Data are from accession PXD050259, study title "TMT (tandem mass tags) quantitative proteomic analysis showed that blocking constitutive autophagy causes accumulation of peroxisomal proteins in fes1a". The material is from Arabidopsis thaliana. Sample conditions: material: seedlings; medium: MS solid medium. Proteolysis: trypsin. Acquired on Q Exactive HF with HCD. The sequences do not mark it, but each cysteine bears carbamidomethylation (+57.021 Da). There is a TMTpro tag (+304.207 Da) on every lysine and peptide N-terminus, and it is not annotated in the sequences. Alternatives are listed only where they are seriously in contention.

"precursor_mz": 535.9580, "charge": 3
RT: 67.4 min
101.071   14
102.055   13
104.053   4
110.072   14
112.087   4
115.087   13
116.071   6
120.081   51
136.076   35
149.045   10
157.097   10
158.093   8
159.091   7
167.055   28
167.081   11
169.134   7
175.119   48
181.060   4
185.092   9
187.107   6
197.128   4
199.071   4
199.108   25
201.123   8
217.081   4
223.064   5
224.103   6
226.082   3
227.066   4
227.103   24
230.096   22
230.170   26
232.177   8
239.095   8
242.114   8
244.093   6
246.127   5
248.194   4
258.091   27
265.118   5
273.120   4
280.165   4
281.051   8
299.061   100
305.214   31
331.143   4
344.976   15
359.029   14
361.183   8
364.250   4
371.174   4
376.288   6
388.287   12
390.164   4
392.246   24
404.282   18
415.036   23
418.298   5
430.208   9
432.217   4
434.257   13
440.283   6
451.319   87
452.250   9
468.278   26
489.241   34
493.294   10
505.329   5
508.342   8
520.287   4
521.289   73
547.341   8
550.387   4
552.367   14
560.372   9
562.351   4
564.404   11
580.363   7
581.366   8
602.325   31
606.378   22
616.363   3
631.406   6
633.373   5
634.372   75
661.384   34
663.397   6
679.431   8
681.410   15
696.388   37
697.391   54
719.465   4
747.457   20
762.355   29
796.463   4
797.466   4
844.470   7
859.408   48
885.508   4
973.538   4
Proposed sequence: SELLPCLGAADR
Match probability: 99%
Next best: none
Modifications: only the fixed ones
Formula: C62[13C]7H117N17[15N]2O22S
Theoretical neutral mass: 1604.8517 Da
Share of listed intensity explained: 33%
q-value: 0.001
Observed mass: 1604.852 Da
Stretches of unproven order: A10-D11
Assignments:
mz,ion
102.055,imm E
112.087,imm R-NH3
158.093,y1-NH3
175.119,y1
273.120,y2-NH3
305.214,tag ion
331.143,CLG internal
361.183,y3
364.250,a1
371.174,LPC internal
392.246,b1
430.208,y8²⁺
432.217,y4
489.241,y5
493.294,a2
521.289,b2
602.325,y6
606.378,a3
616.363,b3-H2O
634.372,b3
719.465,a4
747.457,b4
762.355,y7
859.408,y8